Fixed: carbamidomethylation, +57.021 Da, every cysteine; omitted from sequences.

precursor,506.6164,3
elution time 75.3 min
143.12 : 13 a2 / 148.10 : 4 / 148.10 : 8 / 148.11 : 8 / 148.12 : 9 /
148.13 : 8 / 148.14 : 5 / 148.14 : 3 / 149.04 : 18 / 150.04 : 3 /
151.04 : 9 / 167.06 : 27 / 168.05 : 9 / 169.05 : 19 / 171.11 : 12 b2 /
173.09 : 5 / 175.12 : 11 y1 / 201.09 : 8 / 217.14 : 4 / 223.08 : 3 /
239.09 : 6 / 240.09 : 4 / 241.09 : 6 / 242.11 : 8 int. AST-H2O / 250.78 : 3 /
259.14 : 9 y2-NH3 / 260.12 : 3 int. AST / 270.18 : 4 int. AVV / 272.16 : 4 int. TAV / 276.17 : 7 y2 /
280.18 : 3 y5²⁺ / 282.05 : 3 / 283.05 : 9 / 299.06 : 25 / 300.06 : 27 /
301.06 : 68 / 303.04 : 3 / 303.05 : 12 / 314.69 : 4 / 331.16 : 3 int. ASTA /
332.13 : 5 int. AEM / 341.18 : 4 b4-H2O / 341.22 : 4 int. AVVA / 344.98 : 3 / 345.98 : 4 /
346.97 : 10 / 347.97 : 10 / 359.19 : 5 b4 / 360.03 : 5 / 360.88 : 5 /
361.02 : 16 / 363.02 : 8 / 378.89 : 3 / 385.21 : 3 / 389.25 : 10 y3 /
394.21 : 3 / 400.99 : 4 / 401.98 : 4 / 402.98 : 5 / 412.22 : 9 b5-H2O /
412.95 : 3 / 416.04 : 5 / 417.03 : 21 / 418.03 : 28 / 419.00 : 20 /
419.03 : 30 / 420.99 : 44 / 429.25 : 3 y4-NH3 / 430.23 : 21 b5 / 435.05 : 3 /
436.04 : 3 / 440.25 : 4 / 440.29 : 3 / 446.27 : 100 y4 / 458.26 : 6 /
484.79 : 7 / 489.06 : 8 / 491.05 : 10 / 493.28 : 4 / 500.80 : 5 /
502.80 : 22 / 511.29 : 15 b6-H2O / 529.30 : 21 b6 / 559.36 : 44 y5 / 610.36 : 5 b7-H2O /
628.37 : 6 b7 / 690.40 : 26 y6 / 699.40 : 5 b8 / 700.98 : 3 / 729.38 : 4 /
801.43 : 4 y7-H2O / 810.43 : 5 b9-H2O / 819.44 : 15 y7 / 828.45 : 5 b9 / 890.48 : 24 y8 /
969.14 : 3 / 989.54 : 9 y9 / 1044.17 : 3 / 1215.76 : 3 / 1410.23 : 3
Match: VASTAVVAEMLGLTR
ID confidence: 99%
Mods: none
Formula: C65H116N18O21S
Error: -0.6 ppm
Intensity explained: 39%
Bond coverage: 12 of 14
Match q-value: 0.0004
Organism: Escherichia coli
Precursor neutral mass: 1516.827 Da
Stretches of unproven order: V1-A2, S3-T4

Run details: Organism(s): Escherichia coli. Sample conditions: run type: fraction series; strain: K12; material: cells; treatment: photo-leucine labelling and in-cell UV crosslinking; dose: 0.75 mM photo-leucine; time: 22 h growth; medium: M9 minimal medium with 0.2% glucose; extract: membrane fraction, crosslinked peptides enriched by SCX and SEC; fraction: SCX20_SEC10. The digest was prepared with trypsin. Instrument for these spectra: Orbitrap Fusion Lumos.